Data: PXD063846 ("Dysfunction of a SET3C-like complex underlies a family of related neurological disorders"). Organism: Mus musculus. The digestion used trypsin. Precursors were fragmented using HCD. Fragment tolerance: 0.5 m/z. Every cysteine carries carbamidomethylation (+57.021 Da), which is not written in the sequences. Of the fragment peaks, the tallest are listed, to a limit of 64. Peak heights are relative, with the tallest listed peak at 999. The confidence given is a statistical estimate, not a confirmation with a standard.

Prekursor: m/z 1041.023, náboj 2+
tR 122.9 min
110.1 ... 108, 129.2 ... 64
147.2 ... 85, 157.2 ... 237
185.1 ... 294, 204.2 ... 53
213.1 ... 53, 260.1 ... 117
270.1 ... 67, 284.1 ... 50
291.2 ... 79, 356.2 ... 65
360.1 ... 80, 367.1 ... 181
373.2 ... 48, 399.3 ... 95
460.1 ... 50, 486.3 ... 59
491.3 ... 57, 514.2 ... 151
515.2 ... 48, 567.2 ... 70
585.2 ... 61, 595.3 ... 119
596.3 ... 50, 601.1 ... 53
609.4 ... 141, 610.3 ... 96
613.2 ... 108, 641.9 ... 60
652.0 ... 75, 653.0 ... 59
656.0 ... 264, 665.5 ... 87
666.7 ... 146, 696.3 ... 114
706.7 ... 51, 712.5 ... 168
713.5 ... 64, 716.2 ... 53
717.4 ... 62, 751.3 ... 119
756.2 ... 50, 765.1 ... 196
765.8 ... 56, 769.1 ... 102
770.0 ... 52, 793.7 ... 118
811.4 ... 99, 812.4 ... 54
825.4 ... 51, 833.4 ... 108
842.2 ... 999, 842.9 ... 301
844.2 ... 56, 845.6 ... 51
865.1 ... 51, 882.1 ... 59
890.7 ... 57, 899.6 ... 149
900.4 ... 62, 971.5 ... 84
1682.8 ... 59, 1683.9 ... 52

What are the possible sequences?
- ALVDPGPDFVVCDEGHILK (secure)

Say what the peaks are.
imm. H (110.1) | y1-18 (129.2) | y1 (147.2) | a2 (157.2) | b2 (185.1) | y2 (260.1) | b3 (284.1) | y3-17 (356.2) | y3 (373.2) | b4 (399.3) | y5 (567.2) | y10^2+ (585.2) | y6 (696.3) | y13^2+ (765.1) | y14^2+ (793.7) | y7 (811.4) | y7 isotope (812.4) | y15^2+ (842.2) | y16^2+ (899.6) | y8 (971.5) | y15 (1682.8) | y15 isotope (1683.9)

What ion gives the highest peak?
Peak m/z 842.2 -> y15^2+: the last 15 residues (PGPDFVVCDEGHILK), charge 2+.